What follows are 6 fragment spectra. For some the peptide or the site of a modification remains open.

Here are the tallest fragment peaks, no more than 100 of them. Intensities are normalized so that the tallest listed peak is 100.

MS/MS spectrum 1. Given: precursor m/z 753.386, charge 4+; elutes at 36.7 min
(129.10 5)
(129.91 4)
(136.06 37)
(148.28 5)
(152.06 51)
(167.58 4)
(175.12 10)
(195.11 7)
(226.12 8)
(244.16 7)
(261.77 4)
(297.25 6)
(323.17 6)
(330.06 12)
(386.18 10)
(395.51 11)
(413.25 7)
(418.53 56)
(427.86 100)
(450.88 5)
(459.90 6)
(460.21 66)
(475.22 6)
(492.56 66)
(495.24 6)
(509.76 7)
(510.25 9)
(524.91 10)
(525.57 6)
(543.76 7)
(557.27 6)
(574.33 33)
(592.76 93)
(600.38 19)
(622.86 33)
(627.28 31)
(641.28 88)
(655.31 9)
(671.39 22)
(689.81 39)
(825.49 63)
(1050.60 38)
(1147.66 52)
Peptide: VISHDRDS[Phospho]PPPPPPPPPPPQPQPSLKR
Est. probability: 0.80
Lower-ranked matches: VIS[Phospho]HDRDSPPPPPPPPPPPQPQPSLKR 0.15
Too few site-determining ions to place the modification firmly.
Protein: Protein virilizer homolog (VIRMA, Q69YN4) | Organism: Homo sapiens
Matched peaks (first sequence):
427.86 → b11+++
592.76 → b10++
641.28 → b11++
492.56 → b13+++
460.21 → b12+++
825.49 → y7+
1147.66 → y10+
689.81 → b12++
1050.60 → y9+
574.33 → y10++
622.86 → y11++
671.39 → y12++
600.38 → y5+
395.51 → b10+++
175.12 → y1+
524.91 → b14+++
226.12 → int. PQ
195.11 → int. PP
413.25 → y7++
543.76 → b10-H3PO4++
495.24 → b9-H3PO4++
323.17 → int. PPQ

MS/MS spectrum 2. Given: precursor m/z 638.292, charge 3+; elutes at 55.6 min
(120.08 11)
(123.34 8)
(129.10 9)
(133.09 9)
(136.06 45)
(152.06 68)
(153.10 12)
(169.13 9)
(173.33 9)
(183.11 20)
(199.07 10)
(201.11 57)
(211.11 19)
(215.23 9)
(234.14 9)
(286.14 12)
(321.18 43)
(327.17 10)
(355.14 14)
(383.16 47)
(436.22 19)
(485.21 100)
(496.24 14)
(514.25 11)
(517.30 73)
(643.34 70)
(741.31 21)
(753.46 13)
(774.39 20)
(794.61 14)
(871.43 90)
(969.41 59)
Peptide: EVDGLLTSEPMGS[Phospho]PVSSK
Est. probability: 0.90
Monoisotopic mass: 1911.8537 Da | Backbone bonds with an ion: 6 of 17 | Protein: Ataxin-2-like protein (ATXN2L, Q8WWM7) | Organism: Homo sapiens
Matched peaks:
485.21 → y9++
871.43 → y9-H3PO4+
517.30 → y5+
643.34 → y7-H3PO4+
969.41 → y9+
383.16 → b4-H2O+
321.18 → y3+
741.31 → y7+
774.39 → y8-H3PO4+
436.22 → y9-H3PO4++
211.11 → b2-H2O+
496.24 → b5-H2O+
286.14 → int. DGL
514.25 → b5+
129.10 → y1-H2O+
234.14 → y2+

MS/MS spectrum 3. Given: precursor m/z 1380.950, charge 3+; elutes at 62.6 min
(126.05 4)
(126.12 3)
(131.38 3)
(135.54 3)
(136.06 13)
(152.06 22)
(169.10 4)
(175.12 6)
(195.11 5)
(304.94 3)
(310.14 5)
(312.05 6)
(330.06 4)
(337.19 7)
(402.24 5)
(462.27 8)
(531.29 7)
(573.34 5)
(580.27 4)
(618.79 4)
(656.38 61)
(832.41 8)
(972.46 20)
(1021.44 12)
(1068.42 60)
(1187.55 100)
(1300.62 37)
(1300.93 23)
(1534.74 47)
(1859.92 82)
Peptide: AAPPPPALT[Phospho]PDSQTVDS[Phospho]SC[Carbamidomethyl]KTPEVSFLPEEATEEAGVR
Est. probability: 0.10
Lower-ranked matches: AAPPPPALT[Phospho]PDSQTVDSS[Phospho]C[Carbamidomethyl]KTPEVSFLPEEATEEAGVR 0.10; AAPPPPALT[Phospho]PDS[Phospho]QTVDSSC[Carbamidomethyl]KTPEVSFLPEEATEEAGVR 0.10; AAPPPPALT[Phospho]PDSQTVDSSC[Carbamidomethyl]KT[Phospho]PEVSFLPEEATEEAGVR 0.05; something else 0.65
Too few site-determining ions to place the modification firmly.
Matched peaks (first sequence):
1187.55 → y11+
1859.92 → y17+
1534.74 → y14+
1300.62 → y12+
972.46 → y18-NH3++
832.41 → y8+
337.19 → b4+
531.29 → b6+
175.12 → y1+
195.11 → int. PP
402.24 → y4+
573.34 → int. PPPPAL
169.10 → int. AP

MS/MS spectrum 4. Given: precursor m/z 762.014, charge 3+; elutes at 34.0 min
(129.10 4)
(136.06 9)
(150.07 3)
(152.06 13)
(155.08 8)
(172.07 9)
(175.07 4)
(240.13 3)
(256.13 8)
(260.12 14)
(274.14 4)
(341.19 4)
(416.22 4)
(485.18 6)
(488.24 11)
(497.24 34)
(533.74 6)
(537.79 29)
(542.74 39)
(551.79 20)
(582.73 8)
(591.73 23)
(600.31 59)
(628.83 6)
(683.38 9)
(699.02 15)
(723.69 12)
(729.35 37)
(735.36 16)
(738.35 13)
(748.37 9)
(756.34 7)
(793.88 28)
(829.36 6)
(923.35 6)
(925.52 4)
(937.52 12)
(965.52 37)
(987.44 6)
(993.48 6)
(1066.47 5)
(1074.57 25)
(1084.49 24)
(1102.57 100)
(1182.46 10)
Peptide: GNLELRPGGAHPGTC[Carbamidomethyl]S[Phospho]PSRPGS
Est. probability: 0.90
Monoisotopic mass: 2283.0216 Da | Backbone bonds with an ion: 8 of 21 | Protein: CDK5 regulatory subunit-associated protein 2 (CDK5RAP2, Q96SN8) | Organism: Homo sapiens
Matched peaks:
1102.57 → b11+
600.31 → y6+
542.74 → y11-H3PO4++
965.52 → b10+
729.35 → p-H3PO4+++
793.88 → b16-H3PO4++
1074.57 → a11+
1084.49 → y11-H3PO4+
591.73 → y11++
551.79 → b11++
260.12 → y3+
937.52 → a10+
1182.46 → y11+
172.07 → b2+
683.38 → b6+
256.13 → int. PGT
155.08 → int. PG
582.73 → y11-H2O++
756.34 → p-NH3+++
628.83 → b13++
987.44 → y10-H3PO4+
829.36 → y8-H3PO4+
416.22 → y4+
341.19 → int. PSR

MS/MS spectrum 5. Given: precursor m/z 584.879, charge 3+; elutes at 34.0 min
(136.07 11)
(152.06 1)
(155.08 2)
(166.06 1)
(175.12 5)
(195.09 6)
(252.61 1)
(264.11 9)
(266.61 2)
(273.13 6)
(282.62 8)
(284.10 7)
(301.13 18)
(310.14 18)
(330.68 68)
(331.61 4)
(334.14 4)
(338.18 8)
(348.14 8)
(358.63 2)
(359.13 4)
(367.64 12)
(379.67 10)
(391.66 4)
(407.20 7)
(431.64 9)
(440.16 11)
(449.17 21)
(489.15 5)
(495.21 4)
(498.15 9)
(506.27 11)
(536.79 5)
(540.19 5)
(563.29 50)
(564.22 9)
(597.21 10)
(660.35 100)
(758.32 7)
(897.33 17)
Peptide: YHGHS[Phospho]MSDPGVS[Phospho]YR
Est. probability: 0.98
Monoisotopic mass: 1751.6164 Da | Backbone bonds with an ion: 6 of 13
Matched peaks:
660.35 → y6-H3PO4+
330.68 → y6-H3PO4++
563.29 → y5-H3PO4+
449.17 → b8-H3PO4++
301.13 → b2+
897.33 → b8-H3PO4+
136.07 → Y immonium
506.27 → y4-H3PO4+
379.67 → y6++
564.22 → b5-H3PO4+
498.15 → b8++
348.14 → b6-H3PO4++
282.62 → b5-H3PO4++
338.18 → y2+
758.32 → y6+
407.20 → y3-H3PO4+
195.09 → int. HG
273.13 → a2+
175.12 → y1+
489.15 → b8-H2O++
391.66 → b7-H3PO4++
495.21 → b4+
331.61 → b5++
155.08 → int. PG

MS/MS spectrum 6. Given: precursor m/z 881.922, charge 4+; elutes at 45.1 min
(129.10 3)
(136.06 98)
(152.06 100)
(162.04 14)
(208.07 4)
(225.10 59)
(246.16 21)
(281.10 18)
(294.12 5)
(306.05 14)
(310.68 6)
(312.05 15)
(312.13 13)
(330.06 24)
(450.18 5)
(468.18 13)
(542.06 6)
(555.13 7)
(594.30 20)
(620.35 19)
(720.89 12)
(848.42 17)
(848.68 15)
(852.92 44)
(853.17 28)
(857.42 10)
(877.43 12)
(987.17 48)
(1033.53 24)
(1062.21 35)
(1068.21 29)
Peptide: SHSSS[Phospho]PQSVLWNRPQPSEDRLPSQQGLAEAR
Est. probability: 0.35
Lower-ranked matches: SHSS[Phospho]SPQSVLWNRPQPSEDRLPSQQGLAEAR 0.10; SHSSSPQS[Phospho]VLWNRPQPSEDRLPSQQGLAEAR 0.05; something else 0.50
Too few site-determining ions to place the modification firmly.
Matched peaks (first sequence):
225.10 → b2+
987.17 → y26+++
246.16 → y2+
468.18 → b5-H3PO4+
312.13 → b3+
877.43 → p-H2O++++
720.89 → y13++
857.42 → p-H3PO4++++
294.12 → b3-H2O+

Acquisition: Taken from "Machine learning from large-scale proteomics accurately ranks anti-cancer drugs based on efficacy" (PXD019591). The sample comes from Homo sapiens. The peptides come from proteins digested with trypsin. Measurements were performed with Q Exactive Plus as the instrument.